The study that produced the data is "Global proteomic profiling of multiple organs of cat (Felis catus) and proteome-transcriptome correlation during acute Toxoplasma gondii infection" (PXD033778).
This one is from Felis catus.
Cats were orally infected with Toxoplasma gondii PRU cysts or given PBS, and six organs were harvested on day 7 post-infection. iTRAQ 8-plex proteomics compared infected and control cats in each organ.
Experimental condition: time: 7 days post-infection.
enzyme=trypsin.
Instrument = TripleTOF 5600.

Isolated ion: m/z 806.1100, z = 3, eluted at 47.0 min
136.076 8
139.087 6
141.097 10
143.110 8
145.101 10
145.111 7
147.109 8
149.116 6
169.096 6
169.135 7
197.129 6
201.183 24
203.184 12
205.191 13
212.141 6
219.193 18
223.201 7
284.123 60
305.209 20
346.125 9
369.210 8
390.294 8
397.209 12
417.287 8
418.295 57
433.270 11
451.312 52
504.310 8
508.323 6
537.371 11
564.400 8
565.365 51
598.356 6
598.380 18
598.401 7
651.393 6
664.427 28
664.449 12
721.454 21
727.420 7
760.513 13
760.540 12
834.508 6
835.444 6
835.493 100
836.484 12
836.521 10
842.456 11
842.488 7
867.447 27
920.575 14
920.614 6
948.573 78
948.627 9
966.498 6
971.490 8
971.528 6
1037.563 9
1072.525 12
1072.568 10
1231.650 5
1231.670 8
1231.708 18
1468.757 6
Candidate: (+304.21)-LFVGNLPADITEDEFK(+304.21) (prob. 99%)
Modified residues: an iTRAQ 8-plex tag on the N-terminus and an iTRAQ 8-plex tag on K16
Molecular formula: C97[13C]14H174N24[15N]2O33
Precursor mass error: -2.7 ppm
Explained intensity: 60%
Bond coverage: 13 of 15
Protein match: RRM domain-containing protein (SFPQ, A0ABI7ZG06)
Organism: Felis catus
Neutral mass: 2415.308 Da
Residues the ladder does not order: P7-D9
Identified fragments: 169.096 = PA internal, 284.123 = PAD internal, 305.209 = intact tag, 346.125 = TED internal, 390.294 = a1, 397.209 = LPAD internal, 418.295 = b1, 451.312 = y1, 537.371 = a2, 565.365 = b2, 598.380 = y2, 664.427 = b3, 721.454 = b4, 727.420 = y3, 835.493 = b5, 842.456 = y4, 948.573 = b6, 971.490 = y5, 1072.525 = y6, 1231.708 = b9, 1468.757 = y10